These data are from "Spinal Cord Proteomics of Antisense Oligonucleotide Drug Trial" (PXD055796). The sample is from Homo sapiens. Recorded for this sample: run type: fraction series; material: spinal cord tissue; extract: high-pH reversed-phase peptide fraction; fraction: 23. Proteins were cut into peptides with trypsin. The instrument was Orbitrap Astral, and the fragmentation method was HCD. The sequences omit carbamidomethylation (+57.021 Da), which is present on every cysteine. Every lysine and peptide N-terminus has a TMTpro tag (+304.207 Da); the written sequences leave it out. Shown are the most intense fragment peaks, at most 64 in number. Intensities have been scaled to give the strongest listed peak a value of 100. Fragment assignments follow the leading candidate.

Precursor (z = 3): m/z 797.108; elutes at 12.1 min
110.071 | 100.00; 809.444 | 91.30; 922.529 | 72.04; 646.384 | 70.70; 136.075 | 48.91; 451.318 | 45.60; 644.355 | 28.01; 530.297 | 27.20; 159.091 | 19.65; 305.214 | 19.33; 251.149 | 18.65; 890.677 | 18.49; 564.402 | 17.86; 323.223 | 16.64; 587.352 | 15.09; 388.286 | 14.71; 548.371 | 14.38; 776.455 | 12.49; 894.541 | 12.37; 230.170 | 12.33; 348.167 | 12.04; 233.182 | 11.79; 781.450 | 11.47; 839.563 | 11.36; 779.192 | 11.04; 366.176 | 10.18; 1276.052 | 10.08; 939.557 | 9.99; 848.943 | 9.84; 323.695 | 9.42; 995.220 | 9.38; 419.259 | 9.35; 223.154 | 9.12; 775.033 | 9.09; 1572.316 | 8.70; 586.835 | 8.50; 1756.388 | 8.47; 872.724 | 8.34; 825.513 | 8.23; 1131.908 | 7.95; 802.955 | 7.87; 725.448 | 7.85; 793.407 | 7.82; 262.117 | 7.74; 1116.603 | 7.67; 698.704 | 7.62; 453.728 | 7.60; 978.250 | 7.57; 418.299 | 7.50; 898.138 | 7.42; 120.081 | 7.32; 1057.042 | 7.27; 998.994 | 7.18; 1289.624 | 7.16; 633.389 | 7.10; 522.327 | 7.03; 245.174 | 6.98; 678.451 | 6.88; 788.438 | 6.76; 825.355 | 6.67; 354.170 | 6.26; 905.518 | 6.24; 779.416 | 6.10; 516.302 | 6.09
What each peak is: immonium H = 110.071, immonium F = 120.081, immonium Y = 136.075, internal-LH-CO = 223.154, internal-LH = 251.149, internal-NF = 262.117, tag ion = 305.214, internal-HLD = 366.176, b1 = 419.259, y1 = 451.318, b6++ = 530.297, y2 = 564.402, b7++ = 586.835, b8++ = 644.355, b3 = 646.384, y3 = 678.451, a4 = 781.450, b4 = 809.444, y4 = 825.513, a5 = 894.541, b5 = 922.529, y5 = 939.557
Interpretation: NLNYLHLDYNFNLK
How sure: confident, 99%
Next best: none in contention
Elemental formula: C99[13C]14H171N23[15N]4O29 | Matched intensity: 62% | Bonds covered: 12 of 13 | Source protein: Pre-mRNA-processing-splicing factor 8 (PRPF8, Q6P2Q9) | Protein positions: 512-525 | Organism: Homo sapiens | Precursor neutral mass: 2388.302 Da